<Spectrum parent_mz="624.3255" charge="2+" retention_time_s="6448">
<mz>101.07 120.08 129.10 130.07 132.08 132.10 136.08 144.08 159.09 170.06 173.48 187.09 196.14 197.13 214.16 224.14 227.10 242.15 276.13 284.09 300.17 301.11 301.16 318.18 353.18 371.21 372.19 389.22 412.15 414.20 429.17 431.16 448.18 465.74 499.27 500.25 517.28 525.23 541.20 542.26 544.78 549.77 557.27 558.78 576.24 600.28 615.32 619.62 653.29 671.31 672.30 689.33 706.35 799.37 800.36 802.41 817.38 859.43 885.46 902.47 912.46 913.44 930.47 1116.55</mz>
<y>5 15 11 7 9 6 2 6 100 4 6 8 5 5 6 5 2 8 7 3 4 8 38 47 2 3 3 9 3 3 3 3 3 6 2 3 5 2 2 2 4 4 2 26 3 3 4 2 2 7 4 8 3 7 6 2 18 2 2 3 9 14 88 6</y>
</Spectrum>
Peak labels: 132.10 [y(1)+ +L], 318.18 [y(2)+ +W], 859.43 [y(7)+], 242.15 [b(2)+ +QL], 389.22 [b(3)+ +F], 517.28 [b(4)+ +Q], 689.33 [b(6)+ +GD], 817.38 [b(7)+ +Q], 930.47 [b(8)+ +I], 1116.55 [b(9)+ +W], 300.17 [y(2)-H2O+], 224.14 [b(2)-H2O+], 371.21 [b(3)-H2O+], 372.19 [b(3)-NH3+], 499.27 [b(4)-H2O+], 500.25 [b(4)-NH3+], 557.27 [b(5)-NH3+], 671.31 [b(6)-H2O+], 672.30 [b(6)-NH3+], 799.37 [b(7)-H2O+], 800.36 [b(7)-NH3+], 912.46 [b(8)-H2O+], 913.44 [b(8)-NH3+], 101.07 [a(1)+], 214.16 [a(2)+], 902.47 [a(8)+], 615.32 [p-H2O++], 276.13 [int(FQ)], 301.11 [int(QGD)], 414.20 [int(GDQI)], 429.17 [int(QGDQ)], 448.18 [int(FQGD)], 120.08 [imm. F], 159.09 [imm. W]
Sequences that fit: {"QLFQGDQIWL": "99%"}
Modifications: none
Elemental formula: C59H86N14O16
Calculated mass: 1246.6346 Da
Error: +1.5 ppm
Matched intensity: 70%
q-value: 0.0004
Protein match: Caprin-2 (CAPRIN2, Q6IMN6)
Position in protein: 1093-1102
Taxon: Homo sapiens

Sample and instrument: The sample under study is from Homo sapiens. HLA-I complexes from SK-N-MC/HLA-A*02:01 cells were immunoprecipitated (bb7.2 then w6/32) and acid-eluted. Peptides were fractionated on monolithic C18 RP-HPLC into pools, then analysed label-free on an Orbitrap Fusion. Sample conditions: run type: fraction series; strain: SK-N-MC expressing HLA-A*02:01; material: cells; health: Ewing sarcoma; treatment: interferon gamma; dose: 100 IU/mL; time: 24 h; extract: HLA class I peptides (bb7.2 immunoprecipitation); fraction: 8. A protease was not used on the sample before the peptides were measured. Recorded with HCD fragmentation (instrument: Orbitrap Fusion).